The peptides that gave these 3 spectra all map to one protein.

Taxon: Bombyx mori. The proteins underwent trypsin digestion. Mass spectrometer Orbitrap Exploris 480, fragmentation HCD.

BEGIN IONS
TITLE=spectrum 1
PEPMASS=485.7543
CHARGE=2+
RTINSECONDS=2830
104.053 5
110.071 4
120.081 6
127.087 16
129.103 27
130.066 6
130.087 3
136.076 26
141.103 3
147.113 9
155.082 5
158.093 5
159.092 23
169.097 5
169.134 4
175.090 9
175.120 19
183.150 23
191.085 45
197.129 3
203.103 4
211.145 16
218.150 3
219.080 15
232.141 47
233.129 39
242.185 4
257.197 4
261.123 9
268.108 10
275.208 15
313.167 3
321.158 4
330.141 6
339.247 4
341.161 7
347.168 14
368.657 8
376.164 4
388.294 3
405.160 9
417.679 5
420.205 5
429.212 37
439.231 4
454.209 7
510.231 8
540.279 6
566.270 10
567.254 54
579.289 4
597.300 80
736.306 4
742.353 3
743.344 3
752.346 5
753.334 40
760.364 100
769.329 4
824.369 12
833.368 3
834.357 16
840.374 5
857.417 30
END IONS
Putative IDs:
#1 LPYGTTYR: 0.99
Labelled peaks: immonium Y at 136.076, y1-17 at 158.093, y1 at 175.120, a2 at 183.150, int(TT) at 203.103, b2 at 211.145, int(PY-28) at 233.129, int(PY) at 261.123, y2-17 at 321.158, y7-18(2+) at 420.205, y7(2+) at 429.212, y3 at 439.231, y4 at 540.279, y5-18 at 579.289, y5 at 597.300, y6-18 at 742.353, y6-17 at 743.344, y6 at 760.364, y7 at 857.417

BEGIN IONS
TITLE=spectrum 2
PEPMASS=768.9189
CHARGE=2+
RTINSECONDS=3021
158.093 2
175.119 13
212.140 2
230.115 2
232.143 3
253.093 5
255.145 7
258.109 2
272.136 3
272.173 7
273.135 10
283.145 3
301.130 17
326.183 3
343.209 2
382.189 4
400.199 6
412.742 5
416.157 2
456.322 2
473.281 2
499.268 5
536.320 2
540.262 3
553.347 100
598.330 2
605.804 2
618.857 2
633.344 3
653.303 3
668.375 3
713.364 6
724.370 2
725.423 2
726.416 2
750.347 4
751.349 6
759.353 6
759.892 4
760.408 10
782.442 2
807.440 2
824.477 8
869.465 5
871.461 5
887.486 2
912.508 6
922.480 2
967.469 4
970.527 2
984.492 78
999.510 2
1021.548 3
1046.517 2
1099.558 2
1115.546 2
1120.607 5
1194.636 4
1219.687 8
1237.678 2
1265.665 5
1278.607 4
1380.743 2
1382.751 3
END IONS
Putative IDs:
#1 HYVVVDRDPIAPR: 0.99
Labelled peaks: y1-17 at 158.093, y1 at 175.119, y2-17 at 255.145, int(DR) at 272.136, y2 at 272.173, a2 at 273.135, b2 at 301.130, y3-17 at 326.183, y3 at 343.209, b3-18 at 382.189, b3 at 400.199, y7(2+) at 412.742, b4 at 499.268, y5-17 at 536.320, y5 at 553.347, y11(2+) at 618.857, y6 at 668.375, b6 at 713.364, precursor-17(2+) at 760.408, y7 at 824.477, b7 at 869.465, y8-17 at 922.480, b8-17 at 967.469, b8 at 984.492, y9-17 at 1021.548, y10-17 at 1120.607, b10 at 1194.636, y11-17 at 1219.687, a11 at 1237.678, b11 at 1265.665, y12-17 at 1382.751

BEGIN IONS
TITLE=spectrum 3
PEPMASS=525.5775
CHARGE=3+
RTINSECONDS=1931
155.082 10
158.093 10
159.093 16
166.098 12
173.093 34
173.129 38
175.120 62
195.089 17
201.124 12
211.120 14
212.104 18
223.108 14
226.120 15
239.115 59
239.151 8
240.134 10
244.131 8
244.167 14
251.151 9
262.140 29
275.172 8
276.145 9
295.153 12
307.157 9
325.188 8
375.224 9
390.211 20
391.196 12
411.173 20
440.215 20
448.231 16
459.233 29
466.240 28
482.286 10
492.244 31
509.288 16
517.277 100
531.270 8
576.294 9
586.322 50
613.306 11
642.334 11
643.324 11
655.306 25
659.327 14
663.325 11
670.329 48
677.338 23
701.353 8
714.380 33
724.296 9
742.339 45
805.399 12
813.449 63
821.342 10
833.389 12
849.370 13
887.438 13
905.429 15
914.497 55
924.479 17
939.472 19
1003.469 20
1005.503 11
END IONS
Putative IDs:
#1 RTGSGPGGYSYTSER: 0.99
Labelled peaks: b3(2+) at 158.093, y1 at 175.120, int(GPG) at 212.104, b7(2+) at 307.157, y3 at 391.196, b5 at 459.233, y4 at 492.244, b7 at 613.306, a8 at 642.334, y5 at 655.306, b8 at 670.329, y6 at 742.339, a9 at 805.399, b9 at 833.389

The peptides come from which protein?
Uncharacterized protein (100216499, B7U2V3).

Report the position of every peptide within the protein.
HYVVVDRDPIAPR (25-37), RTGSGPGGYSYTSER (72-86), LPYGTTYR (106-113).

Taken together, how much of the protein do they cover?
36 of its 119 residues (30%).